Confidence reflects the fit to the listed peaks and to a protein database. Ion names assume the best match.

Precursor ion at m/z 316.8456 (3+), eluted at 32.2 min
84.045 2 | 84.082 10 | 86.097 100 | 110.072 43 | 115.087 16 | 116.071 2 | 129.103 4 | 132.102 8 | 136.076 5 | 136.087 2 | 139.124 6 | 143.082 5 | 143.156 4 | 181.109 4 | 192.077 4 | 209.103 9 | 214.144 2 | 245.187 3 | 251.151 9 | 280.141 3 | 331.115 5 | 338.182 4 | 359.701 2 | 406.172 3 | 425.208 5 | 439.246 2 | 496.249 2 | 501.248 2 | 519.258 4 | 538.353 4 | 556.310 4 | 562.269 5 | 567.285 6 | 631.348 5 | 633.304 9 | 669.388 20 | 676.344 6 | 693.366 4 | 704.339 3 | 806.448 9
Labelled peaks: 132.102 -> y1 +L, 245.187 -> y2 +L, 538.353 -> y4 +RH, 669.388 -> y5 +M, 806.448 -> y6 +H, 439.246 -> y7^2+ +A, 143.082 -> b2 +AA, 280.141 -> b3 +H, 567.285 -> b5 +MR, 704.339 -> b6 +H, 115.087 -> a2, 676.344 -> a6, 181.109 -> int. AH-28, 209.103 -> int. AH, 251.151 -> int. HL, 425.208 -> int. HMR, 496.249 -> int. AHMR, 562.269 -> int. HMRH, 86.097 -> immonium L/I, 110.072 -> immonium H
Call: AAHMRHLL (prob. 0.99)
Mods: none
Formula: C41H69N15O9S
Calculated mass: 947.5123 Da
Precursor mass error: +2.8 ppm
Explained intensity: 76%
Cleavages seen: 7 of 7
Source protein: Putative ribosome-binding factor A, mitochondrial (RBFA, Q8N0V3)
Order not shown by the fragments: none

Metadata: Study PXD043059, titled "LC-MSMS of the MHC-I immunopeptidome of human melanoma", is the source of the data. Species: Homo sapiens. Protease treatment was omitted before the peptides were measured. For these measurements the instrument was orbitrap.